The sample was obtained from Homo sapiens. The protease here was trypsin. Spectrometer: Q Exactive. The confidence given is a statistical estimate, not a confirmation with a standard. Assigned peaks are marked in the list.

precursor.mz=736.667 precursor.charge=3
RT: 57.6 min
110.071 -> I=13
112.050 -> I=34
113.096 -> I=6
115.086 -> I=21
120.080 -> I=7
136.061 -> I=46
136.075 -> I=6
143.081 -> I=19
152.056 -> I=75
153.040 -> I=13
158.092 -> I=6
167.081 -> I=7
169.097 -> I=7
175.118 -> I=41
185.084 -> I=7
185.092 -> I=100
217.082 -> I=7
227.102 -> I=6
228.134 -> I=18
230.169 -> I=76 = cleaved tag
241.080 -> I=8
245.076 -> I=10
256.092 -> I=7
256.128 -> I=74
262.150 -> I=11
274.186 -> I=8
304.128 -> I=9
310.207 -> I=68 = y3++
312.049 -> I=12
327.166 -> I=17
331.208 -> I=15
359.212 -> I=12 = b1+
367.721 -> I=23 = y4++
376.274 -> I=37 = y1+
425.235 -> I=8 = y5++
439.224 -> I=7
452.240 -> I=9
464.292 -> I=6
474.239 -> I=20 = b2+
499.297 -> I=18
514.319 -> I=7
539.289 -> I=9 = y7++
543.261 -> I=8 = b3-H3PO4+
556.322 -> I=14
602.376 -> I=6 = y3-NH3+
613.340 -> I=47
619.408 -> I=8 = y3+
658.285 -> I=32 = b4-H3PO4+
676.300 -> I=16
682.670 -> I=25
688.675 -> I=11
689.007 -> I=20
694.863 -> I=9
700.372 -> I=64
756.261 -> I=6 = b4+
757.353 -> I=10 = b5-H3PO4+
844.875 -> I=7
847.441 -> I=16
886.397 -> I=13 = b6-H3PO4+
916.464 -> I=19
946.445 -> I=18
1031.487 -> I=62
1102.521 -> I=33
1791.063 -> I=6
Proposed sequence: (tmt)-EDS(ph)DVEM(ox)VEDDSRK(tmt) (0.99)
PTMs: a TMT 6/10/11-plex tag on the N-terminus, phosphorylation on S3, oxidation on M7 and a TMT 6/10/11-plex tag on K14
Chemical formula: C80[13C]8H145N20[15N]2O39PS
Calculated mass: 2206.9707 Da
Matched intensity: 25%
From protein: DNA mismatch repair protein Mlh1 (MLH1, P40692)
Position in protein: 475-488
Taxon: Homo sapiens
Precursor neutral mass: 2206.979 Da
Order not shown by the fragments: S3-D4, V5-M7, V8-E9, S12-R13